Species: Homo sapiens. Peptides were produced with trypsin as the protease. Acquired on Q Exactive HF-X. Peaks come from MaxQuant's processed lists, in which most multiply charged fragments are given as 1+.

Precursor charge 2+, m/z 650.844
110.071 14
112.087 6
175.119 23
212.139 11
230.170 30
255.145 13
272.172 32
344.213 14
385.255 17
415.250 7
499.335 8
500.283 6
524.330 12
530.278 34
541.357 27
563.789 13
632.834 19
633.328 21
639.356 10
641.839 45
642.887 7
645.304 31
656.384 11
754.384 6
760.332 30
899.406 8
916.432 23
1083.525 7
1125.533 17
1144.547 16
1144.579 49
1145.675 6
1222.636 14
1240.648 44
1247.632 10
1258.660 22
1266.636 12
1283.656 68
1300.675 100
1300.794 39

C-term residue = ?
R (arginine).

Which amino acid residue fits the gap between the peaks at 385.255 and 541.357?
The gap equals 156.102 and corresponds to arginine (R), which has a residue mass of 156.101.

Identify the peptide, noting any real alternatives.
[+229.1629]-NADDDRIPR (prob. 99%)

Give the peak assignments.
m/z 112.087: imm. R-NH3
m/z 175.119: y1
m/z 230.170: intact tag
m/z 255.145: y2-NH3
m/z 272.172: y2
m/z 344.213: b1
m/z 385.255: y3
m/z 415.250: b2
m/z 524.330: y4-NH3
m/z 530.278: b3
m/z 541.357: y4
m/z 563.789: b8^2+
m/z 639.356: y5-NH3
m/z 641.839: prec-H2O^2+
m/z 645.304: b4
m/z 656.384: y5
m/z 754.384: y6-NH3
m/z 760.332: b5
m/z 899.406: b6-NH3
m/z 916.432: b6
m/z 1300.675: prec

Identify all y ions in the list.
y1, y2, y3, y4 and y5.

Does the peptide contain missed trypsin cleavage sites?
1, on the C-terminal side of R6.

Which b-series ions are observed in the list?
b1, b2, b3, b4, b5, b6 and b8.

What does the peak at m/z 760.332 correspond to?
m/z 760.332 corresponds to b5, i.e. the first 5 residues (NADDD), charge 1+.